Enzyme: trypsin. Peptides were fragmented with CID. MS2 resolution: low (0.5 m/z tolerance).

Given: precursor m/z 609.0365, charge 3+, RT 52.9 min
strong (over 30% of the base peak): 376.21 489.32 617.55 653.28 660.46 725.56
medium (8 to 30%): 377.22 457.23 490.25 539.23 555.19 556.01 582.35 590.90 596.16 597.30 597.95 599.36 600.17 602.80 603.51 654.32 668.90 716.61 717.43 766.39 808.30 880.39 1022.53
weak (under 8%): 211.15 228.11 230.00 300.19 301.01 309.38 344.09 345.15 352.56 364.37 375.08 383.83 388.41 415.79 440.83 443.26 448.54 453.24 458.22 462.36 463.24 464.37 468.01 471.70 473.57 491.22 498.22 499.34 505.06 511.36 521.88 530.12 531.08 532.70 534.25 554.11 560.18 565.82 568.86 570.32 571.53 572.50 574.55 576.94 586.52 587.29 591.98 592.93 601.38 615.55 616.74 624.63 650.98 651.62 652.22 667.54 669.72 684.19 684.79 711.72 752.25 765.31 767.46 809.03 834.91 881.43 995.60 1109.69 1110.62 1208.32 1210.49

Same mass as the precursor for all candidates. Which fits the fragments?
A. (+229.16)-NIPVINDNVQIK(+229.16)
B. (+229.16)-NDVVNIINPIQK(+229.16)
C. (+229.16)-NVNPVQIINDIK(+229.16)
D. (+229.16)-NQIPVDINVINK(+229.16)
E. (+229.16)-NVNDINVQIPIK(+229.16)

Answer: A

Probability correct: 99%
Peak identities: 376.21 y1, 489.32 y2, 617.55 y3, 684.79 y10^2, 344.09 b1, 457.23 b2, 653.28 b4, 766.39 b5, 880.39 b6, 440.83 b6^2, 995.60 b7, 498.22 b7^2, 1109.69 b8, 555.19 b8^2, 668.90 b10^2, 725.56 b11^2, 599.36 y3-H2O, 716.61 y4 or b11-H2O^2, 377.22 y1 M+1, 458.22 b2 M+1, 490.25 y2 M+1, 654.32 b4 M+1, 767.46 b5 M+1, 881.43 b6 M+1